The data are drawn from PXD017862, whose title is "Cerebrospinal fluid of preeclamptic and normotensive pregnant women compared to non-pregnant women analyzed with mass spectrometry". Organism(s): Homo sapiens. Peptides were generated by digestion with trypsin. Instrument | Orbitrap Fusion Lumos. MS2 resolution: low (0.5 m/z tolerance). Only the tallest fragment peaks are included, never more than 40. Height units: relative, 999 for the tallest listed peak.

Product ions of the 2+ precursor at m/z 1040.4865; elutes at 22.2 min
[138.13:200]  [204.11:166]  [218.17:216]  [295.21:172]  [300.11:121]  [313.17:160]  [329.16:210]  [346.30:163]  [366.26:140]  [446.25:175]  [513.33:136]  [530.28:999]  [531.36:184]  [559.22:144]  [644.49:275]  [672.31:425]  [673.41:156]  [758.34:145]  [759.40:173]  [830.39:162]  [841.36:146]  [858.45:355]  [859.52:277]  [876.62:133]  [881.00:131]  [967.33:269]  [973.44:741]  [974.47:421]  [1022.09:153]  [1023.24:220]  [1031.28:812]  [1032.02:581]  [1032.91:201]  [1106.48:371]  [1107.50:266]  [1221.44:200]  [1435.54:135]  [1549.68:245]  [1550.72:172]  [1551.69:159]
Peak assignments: 218.17 is y2 +AK; 346.30 is y3 +Q; 530.28 is y5 +PS; 758.34 is y7 +NN; 1106.48 is y10 +C(cam)ST; 1221.44 is y11 +D; 446.25 is b3 +C(cam)RE; 559.22 is b4 +I; 672.31 is b5 +L; 759.40 is b6 +S; 858.45 is b7 +V; 973.44 is b8 +D; 1435.54 is b12; 1549.68 is b13 +N; 329.16 is y3-NH3; 513.33 is y5-NH3; 300.11 is b2-NH3; 830.39 is a7; 644.49 is y6 or a5; 841.36 is b7-NH3 or y8-H2O; 1031.28 is parent-H2O++; 531.36 is y5 isotope; 673.41 is b5 isotope; 974.47 is b8 isotope; 1107.50 is y10 isotope; 1550.72 is b13 isotope
Proposed sequence: C(cam)REILSVDC(cam)STNNPSQAK at M+1
Probability correct: 90%
Other candidates: none
Mods: carbamidomethylation on C1 and carbamidomethylation on C9
Chemical formula: C82H139N27O32S2
Neutral mass: 2078.958 Da (M+1 peak)
Order not shown by the fragments: C1-E3, C9-T11, P14-S15, A17-K18